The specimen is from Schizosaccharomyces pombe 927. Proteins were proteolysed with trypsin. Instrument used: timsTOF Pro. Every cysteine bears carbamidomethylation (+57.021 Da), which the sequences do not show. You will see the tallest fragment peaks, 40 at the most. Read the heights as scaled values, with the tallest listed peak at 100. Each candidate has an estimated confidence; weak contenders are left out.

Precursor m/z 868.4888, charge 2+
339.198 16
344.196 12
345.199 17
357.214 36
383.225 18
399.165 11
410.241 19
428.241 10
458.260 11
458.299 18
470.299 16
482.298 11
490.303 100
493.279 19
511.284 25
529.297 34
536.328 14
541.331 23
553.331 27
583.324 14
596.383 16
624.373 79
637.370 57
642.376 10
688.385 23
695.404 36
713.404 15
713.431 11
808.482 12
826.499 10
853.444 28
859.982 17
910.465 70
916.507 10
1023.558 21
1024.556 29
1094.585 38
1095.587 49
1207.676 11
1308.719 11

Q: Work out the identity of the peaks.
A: 490.30 [y4+] | 637.37 [y5+ +F] | 853.44 [y7+ +SE] | 910.47 [y8+ +G] | 1023.56 [y9+ +L] | 1094.59 [y10+ +A] | 1207.68 [y11+ +I] | 1308.72 [y12+ +T] | 357.21 [b4+] | 529.30 [b6+ +AT] | 642.38 [b7+ +I] | 826.50 [b9+ +AL] | 339.20 [b4-H2O+] | 410.24 [b5-H2O+] | 511.28 [b6-H2O+] | 624.37 [b7-H2O+] | 695.40 [b8-H2O+] | 344.20 [int PFV] | 1095.59 [y10+ 13C]

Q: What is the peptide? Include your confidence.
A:
  TALAATIALGSEFPFVK (0.99)

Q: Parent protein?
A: Vesicular-fusion protein sec18 (sec18, Q9P7Q4), residues 599 to 615.

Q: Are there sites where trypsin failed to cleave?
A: None present.